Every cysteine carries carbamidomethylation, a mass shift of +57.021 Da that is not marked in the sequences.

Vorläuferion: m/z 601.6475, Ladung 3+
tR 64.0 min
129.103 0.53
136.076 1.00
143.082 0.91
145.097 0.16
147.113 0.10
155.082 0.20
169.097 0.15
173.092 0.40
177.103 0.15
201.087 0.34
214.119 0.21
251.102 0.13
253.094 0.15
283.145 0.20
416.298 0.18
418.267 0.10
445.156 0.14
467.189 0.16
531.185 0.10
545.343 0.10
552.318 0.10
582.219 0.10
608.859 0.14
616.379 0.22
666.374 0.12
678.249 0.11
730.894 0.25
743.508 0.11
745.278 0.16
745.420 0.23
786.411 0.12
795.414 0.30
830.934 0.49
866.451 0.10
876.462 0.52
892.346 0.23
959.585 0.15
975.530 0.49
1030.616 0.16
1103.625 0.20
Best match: AAAEEDLKVMEAELRK (prob. 0.99)
Modifications: none; Elemental formula: C76H131N21O27S; Calculated mass: 1801.9244 Da; Precursor mass error: -2.1 ppm; Intensity explained: 64%; Backbone bonds with an ion: 14 of 15; Protein match: Toxic anion resistance family protein (Pden_2951, A1B691); Protein positions: 365-380; Protein's organism: Paracoccus denitrificans; Measured neutral mass: 1801.921 Da
Peak labels:
129.103 0.53 "y1-H2O"
136.076 1.00 "none"
143.082 0.91 "b2"
145.097 0.16 "none"
147.113 0.10 "y1"
155.082 0.20 "none"
169.097 0.15 "none"
173.092 0.40 "internal-AE-CO"
177.103 0.15 "none"
201.087 0.34 "internal-AE"
214.119 0.21 "b3"
251.102 0.13 "none"
253.094 0.15 "none"
283.145 0.20 "none"
416.298 0.18 "y3"
418.267 0.10 "none"
445.156 0.14 "internal-AEED"
467.189 0.16 "none"
531.185 0.10 "none"
545.343 0.10 "y4"
552.318 0.10 "y9++"
582.219 0.10 "none"
608.859 0.14 "y10++"
616.379 0.22 "y5"
666.374 0.12 "y11++"
678.249 0.11 "none"
730.894 0.25 "y12++"
743.508 0.11 "none"
745.278 0.16 "none"
745.420 0.23 "y6"
786.411 0.12 "y13-H2O++"
795.414 0.30 "y13++"
830.934 0.49 "y14++"
866.451 0.10 "y15++"
876.462 0.52 "y7"
892.346 0.23 "none"
959.585 0.15 "none"
975.530 0.49 "y8"
1030.616 0.16 "none"
1103.625 0.20 "y9"

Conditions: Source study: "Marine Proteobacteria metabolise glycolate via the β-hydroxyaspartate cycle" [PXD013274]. Organism of origin: Paracoccus denitrificans PD1222. Conditions of this sample: strain: PD1222; material: cells; time: mid-exponential phase; extract: SDS lysate, tryptic peptides (SP3). For digestion, trypsin was used. Source instrument: Q Exactive.